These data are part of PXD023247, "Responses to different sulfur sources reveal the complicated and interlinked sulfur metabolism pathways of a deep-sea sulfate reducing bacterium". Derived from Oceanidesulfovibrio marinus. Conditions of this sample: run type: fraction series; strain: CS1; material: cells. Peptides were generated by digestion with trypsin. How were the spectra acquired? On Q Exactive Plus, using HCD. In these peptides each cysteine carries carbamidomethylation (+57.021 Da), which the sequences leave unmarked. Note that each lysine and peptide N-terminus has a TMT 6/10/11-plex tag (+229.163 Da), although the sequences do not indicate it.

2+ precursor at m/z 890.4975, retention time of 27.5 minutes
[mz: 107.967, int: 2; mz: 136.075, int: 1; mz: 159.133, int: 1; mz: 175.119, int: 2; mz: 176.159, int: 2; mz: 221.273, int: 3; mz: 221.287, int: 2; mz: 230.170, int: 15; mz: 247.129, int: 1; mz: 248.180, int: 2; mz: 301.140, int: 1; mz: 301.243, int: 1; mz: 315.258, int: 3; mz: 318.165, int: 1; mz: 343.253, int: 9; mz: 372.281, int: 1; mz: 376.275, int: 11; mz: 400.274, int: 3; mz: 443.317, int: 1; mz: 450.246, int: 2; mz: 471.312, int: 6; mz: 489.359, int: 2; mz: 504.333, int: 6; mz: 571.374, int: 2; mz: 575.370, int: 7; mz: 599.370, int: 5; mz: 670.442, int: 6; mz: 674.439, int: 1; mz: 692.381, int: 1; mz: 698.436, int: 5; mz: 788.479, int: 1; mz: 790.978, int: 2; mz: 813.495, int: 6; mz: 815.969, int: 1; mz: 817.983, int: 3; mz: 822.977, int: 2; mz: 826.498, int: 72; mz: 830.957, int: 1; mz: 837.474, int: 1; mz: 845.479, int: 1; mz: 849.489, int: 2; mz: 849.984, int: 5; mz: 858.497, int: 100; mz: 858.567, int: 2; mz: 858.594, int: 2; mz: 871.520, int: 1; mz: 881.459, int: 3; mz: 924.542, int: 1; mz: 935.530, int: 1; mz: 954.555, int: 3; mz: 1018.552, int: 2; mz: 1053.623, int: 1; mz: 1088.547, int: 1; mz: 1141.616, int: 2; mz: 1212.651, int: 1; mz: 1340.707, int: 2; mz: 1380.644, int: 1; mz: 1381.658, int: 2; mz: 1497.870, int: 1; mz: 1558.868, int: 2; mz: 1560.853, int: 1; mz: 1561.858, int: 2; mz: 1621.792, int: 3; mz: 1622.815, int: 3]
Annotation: 858.50 is precursor-CH4SO^2+; 230.17 is intact tag; 376.28 is y1; 343.25 is b1; 575.37 is y3; 471.31 is b2; 504.33 is y2; 670.44 is a4; 599.37 is b3; 698.44 is b4; 315.26 is a1; 1141.62 is b8-CH4SO; 571.37 is a3; 1018.55 is y7-CH4SO; 871.52 is y6-CH4SO; 1088.55 is b7-H2O; 845.48 is b5; 443.32 is a2; 788.48 is y5; 674.44 is y4; 1212.65 is b9-CH4SO
First choice: LQQVM(+15.99)M(+15.99)NVAQK
Est. probability: 99%
Competing matches: nothing close
Modifications: oxidation on M5 and oxidation on M6
Calculated mass: 1778.9789 Da
Backbone bonds with an ion: 10 of 10
Neutral mass: 1778.980 Da
Order not fixed by the main ion series: none